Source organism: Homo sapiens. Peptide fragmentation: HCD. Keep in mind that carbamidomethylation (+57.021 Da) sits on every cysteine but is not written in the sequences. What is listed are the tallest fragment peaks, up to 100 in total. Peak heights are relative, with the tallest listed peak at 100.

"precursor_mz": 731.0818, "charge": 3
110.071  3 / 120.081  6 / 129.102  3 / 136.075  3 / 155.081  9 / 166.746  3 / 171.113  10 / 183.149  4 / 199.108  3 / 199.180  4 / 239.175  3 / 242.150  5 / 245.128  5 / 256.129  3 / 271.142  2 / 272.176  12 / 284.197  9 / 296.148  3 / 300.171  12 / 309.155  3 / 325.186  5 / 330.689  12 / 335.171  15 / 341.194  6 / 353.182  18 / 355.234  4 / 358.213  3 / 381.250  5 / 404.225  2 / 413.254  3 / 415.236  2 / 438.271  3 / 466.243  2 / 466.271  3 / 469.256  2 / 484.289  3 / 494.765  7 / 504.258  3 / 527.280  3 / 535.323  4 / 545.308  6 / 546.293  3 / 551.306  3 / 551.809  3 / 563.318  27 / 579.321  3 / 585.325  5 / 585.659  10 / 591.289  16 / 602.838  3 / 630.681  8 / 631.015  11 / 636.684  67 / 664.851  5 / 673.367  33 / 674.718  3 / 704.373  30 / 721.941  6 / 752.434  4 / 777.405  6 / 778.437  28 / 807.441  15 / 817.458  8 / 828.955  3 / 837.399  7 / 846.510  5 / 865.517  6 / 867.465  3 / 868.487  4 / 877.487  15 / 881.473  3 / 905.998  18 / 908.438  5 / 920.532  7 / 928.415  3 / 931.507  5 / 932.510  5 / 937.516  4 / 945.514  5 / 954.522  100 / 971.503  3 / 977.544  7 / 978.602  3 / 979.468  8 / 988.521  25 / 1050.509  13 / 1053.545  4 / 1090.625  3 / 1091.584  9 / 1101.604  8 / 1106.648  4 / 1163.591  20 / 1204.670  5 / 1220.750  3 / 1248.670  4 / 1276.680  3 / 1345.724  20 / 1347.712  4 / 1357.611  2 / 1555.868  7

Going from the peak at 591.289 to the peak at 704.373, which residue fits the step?
The match is leucine or isoleucine (L/I): gap 113.084, residue mass 113.084.

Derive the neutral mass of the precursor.
Subtract 1.00728 from the m/z and multiply the result by 3: 2190.224 Da.

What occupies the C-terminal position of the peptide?
G (glycine).

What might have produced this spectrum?
LGIPGPTPLPFLGNILSYHKG (99%)

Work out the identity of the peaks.
  341.194 y(3)+
  504.258 y(4)+
  591.289 y(5)+
  296.148 y(5)++
  704.373 y(6)+
  817.458 y(7)+
  931.507 y(8)+
  988.521 y(9)+
  494.765 y(9)++
  1101.604 y(10)+
  551.306 y(10)++
  1248.670 y(11)+
  1345.724 y(12)+
  673.367 y(12)++
  1555.868 y(14)+
  778.437 y(14)++
  828.955 y(15)++
  877.487 y(16)++
  905.998 y(17)++
  954.522 y(18)++
  636.684 y(18)+++
  171.113 b(2)+
  284.197 b(3)+
  381.250 b(4)+
  438.271 b(5)+
  535.323 b(6)+
  846.510 b(9)+
  1090.625 b(11)+
  971.503 y(9)-NH3+
  664.851 y(12)-NH3++
  868.487 y(16)-H2O++
  945.514 y(18)-H2O++
  155.081 PG internal
  199.108 PT internal
  245.128 PF internal
  256.129 GPT internal
  325.186 GIPG internal
  353.182 PGPT internal
  358.213 LPF internal
  415.236 PFLG internal
  563.318 PGPTPL internal
  110.071 imm. H
  120.081 imm. F
  136.075 imm. Y
  551.809 y(10)++ M+1
  932.510 y(8)+ M+1